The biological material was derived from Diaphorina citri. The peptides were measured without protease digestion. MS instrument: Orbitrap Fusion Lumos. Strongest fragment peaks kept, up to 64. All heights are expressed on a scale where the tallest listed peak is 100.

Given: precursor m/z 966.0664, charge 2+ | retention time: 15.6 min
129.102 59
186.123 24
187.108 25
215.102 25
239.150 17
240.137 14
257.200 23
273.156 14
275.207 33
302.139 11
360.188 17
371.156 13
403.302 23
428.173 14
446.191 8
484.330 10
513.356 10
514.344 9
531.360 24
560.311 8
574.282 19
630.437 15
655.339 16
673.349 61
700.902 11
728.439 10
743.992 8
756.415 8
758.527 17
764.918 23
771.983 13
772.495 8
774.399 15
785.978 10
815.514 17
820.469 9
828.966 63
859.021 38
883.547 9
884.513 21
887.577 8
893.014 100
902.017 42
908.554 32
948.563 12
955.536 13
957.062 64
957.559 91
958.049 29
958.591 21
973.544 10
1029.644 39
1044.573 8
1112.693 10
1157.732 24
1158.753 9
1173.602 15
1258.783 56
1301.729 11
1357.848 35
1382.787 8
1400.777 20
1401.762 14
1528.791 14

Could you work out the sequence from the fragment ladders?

The precursor at m/z 966.0664 with charge 2+ has a neutral mass of 1930.118 Da.

The y series is read from the C-terminus and starts from water plus a proton (19.018):
y2 275.207: +256.189 = a gap consistent with K + K
y3 403.302: +128.095 = K
y4 531.360: +128.058 = Q
y5 630.437: +99.077 = V
y6 758.527: +128.090 = K
y7 887.577: +129.050 = E
y9 1029.644: +142.067 = a gap consistent with A + A
y10 1157.732: +128.088 = K
y11 1258.783: +101.051 = T
y12 1357.848: +99.065 = V
Between the last y ion and the whole peptide (MH+): 573.28 = an unread stretch

The b-ion series, read from the N-terminus, with a start of 1.007 (one proton):
b2 215.102: +214.095 = tentatively D + V, order unknown
b3 302.139: +87.037 = S
b5 446.191: +144.052 = tentatively G + S, order unknown
b6 574.282: +128.091 = K
b7 673.349: +99.067 = V
b8 774.399: +101.050 = T
b10 973.544: +199.145 = tentatively A + K, order unknown
b11 1044.573: +71.029 = A
b12 1173.602: +129.029 = E
b14 1400.777: +227.175 = tentatively K + V, order unknown

From b 973.544, y 1029.644 and the neutral mass: 71.06 = A

Reading, N- to C-terminus: <gap 214.095>S<gap 144.052>KVTKAAEKVQK<gap 256.189> (unresolved stretches are given as masses).

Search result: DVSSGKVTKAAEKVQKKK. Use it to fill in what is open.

214.095 Da is DV, whose residues add up to 214.095.
144.052 Da is SG, whose residues add up to 144.053.
256.189 Da is KK, whose residues add up to 256.190.
Whole peptide: calculated 1930.121 Da, measured 1930.118.

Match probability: 0.99
Annotation:
y1-H2O	129.10
internal GK	186.12
a2	187.11
b2	215.10
internal SGK	273.16
y2	275.21
b3	302.14
internal SSGK	360.19
b4-H2O	371.16
y3	403.30
b5-H2O	428.17
b5	446.19
y4-NH3	514.34
y4	531.36
b6	574.28
y5	630.44
b7-H2O	655.34
b7	673.35
b14²⁺	700.90
b15-NH3²⁺	756.42
y6	758.53
b15²⁺	764.92
y14²⁺	771.98
b8	774.40
y15²⁺	815.51
b16-NH3²⁺	820.47
b16²⁺	828.97
y16²⁺	859.02
b17-NH3²⁺	884.51
y7	887.58
b17²⁺	893.01
y17²⁺	908.55
b10-H2O	955.54
precursor-H2O²⁺	957.06
precursor-NH3²⁺	957.56
y8	958.59
b10	973.54
y9	1029.64
b11	1044.57
y10	1157.73
b12	1173.60
y11	1258.78
b13	1301.73
y12	1357.85
b14-H2O	1382.79
b14	1400.78